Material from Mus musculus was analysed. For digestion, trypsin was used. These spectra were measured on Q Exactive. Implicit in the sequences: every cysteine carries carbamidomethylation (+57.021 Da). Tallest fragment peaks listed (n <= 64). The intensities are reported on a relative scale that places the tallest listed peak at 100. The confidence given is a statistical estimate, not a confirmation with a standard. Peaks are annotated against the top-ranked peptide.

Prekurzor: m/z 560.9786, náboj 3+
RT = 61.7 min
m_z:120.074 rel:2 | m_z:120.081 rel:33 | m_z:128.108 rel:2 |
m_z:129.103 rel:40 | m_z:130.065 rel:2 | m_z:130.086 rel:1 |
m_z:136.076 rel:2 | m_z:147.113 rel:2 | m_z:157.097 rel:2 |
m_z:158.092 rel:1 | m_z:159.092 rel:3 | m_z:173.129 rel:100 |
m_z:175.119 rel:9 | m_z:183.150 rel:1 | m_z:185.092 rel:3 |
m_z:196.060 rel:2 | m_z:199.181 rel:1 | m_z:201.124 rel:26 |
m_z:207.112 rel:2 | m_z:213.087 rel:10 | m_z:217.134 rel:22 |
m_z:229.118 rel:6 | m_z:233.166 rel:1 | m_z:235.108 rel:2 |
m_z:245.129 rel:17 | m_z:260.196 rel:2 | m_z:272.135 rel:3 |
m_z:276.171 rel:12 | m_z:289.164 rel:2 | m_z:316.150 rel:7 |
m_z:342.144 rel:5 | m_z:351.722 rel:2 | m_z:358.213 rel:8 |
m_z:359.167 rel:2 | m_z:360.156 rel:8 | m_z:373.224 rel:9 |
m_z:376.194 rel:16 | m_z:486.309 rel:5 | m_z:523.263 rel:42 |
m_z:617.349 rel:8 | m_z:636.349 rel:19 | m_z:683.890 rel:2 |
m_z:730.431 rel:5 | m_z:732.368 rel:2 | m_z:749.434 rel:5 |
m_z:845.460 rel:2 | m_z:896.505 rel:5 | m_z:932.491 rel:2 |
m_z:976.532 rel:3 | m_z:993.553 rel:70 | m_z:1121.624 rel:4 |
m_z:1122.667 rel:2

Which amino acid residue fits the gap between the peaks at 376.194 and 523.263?
The difference is 147.069, which corresponds to phenylalanine (F), residue mass 147.068.

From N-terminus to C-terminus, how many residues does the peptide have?
Length: 14 residues.

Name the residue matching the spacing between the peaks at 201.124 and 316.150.
The gap is 115.026, which matches aspartate (D), residue mass 115.027.

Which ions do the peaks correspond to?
{"y1": 175.119, "y2": 289.164, "y3": 376.194, "y4": 523.263, "y5": 636.349, "y6": 749.434, "y7": 896.505, "y8": 993.553, "b2": 201.124, "b3": 316.150, "b8": 932.491, "y1-NH3": 158.092, "y2-NH3": 272.135, "y3-NH3": 359.167, "y8-NH3": 976.532, "a2": 173.129, "DP-CO internal": 185.092, "FS-CO internal": 207.112, "DP internal": 213.087, "PF-CO internal": 217.134, "LD internal": 229.118, "FS internal": 235.108, "PF internal": 245.129, "FK internal": 276.171, "PFI internal": 358.213, "DPF internal": 360.156, "PFK internal": 373.224, "KPFI internal": 486.309, "PFKPF internal": 617.349, "PFKPFI internal": 730.431, "Imm-F": 120.081}

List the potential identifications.
SLDPFKPFIIFSNR
Conf.: 0.99

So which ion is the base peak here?
The ion observed at m/z 173.129 is a2. It represents the first 2 residues (SL), charge 1+, minus CO.

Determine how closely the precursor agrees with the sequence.
Calculated m/z 560.9751 implies an error of +6.2 ppm.

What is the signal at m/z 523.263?
m/z 523.263 is y4: the last 4 residues (FSNR), charge 1+.